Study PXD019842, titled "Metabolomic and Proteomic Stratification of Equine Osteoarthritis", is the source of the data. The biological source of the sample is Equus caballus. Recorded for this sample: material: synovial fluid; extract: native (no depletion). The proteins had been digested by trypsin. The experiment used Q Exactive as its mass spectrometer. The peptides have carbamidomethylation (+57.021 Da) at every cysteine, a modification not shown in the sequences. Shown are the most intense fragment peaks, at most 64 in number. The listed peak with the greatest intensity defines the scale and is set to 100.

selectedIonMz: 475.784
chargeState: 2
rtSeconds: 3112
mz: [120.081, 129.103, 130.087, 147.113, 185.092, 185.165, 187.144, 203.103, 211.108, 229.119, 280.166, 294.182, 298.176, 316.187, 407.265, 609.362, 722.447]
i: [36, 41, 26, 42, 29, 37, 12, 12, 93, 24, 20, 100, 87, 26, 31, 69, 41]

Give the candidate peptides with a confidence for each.
[+42.0106]-SVLTTLFK (almost certain)

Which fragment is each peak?
F immonium 120.08, y1-H2O 129.10, y1-NH3 130.09, y1 147.11, int(TT-H2O) 185.09, int(TT) 203.10, b2-H2O 211.11, b2 229.12, y2 294.18, int(LTT-H2O) 298.18, int(LTT) 316.19, y3 407.27, y5 609.36, y6 722.45

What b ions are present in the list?
b2.

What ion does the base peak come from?
What appears at m/z 294.182 is y2, namely the last 2 residues (FK), charge 1+.

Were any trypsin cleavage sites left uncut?
There are none.